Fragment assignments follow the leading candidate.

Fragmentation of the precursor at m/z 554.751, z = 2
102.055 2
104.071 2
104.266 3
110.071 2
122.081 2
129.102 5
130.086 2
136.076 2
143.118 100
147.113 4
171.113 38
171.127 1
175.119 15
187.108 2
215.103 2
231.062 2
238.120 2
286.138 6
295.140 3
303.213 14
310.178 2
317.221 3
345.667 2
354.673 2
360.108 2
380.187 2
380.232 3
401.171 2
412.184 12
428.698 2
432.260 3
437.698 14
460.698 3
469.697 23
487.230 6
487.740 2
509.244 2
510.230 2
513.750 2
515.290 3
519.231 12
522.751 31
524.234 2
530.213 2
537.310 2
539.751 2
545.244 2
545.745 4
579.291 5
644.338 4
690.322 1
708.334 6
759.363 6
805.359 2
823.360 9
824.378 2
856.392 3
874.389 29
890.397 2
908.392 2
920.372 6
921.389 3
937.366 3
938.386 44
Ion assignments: 175.12: y1, 303.21: y2, 432.26: y3, 579.29: y4, 708.33: y5, 354.67: y5++, 823.36: y6, 412.18: y6++, 938.39: y7, 469.70: y7++, 519.23: y8++, 171.11: b2, 286.14: b3, 530.21: b5, 515.29: y4-CH4SO, 644.34: y5-CH4SO, 690.32: y5-H2O, 345.67: y5-H2O++, 759.36: y6-CH4SO, 380.19: y6-CH4SO++, 874.39: y7-CH4SO, 920.37: y7-H2O, 437.70: y7-CH4SO++, 487.23: y8-CH4SO++, 510.23: y8-H2O++, 143.12: a2, 522.75: precursor-CH4SO++, 545.75: precursor-H2O++, 187.11: internal-VD-CO, 215.10: internal-VD, 231.06: internal-DD, 102.06: Imm-E
Candidates, best first: {"AVDDEM(ox)EKR": "firm, 99%"}
Formula: C43H73N13O19S
Monoisotopic mass: 1107.4866 Da
Share of listed intensity explained: 85%
Neutral mass: 1107.487 Da

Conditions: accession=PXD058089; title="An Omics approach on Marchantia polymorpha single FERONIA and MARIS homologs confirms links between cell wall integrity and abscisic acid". Species: Marchantia polymorpha. Recorded for this sample: run type: fraction series; material: thallus with rhizoids; pooled conditions: Tak-1, Tak-2, Mpfer-1, Mpmri-1; extract: strong cation exchange fractionation; fraction: SCX fraction 6. The digestion used trypsin. Instrument = Q Exactive Plus; fragmentation = HCD.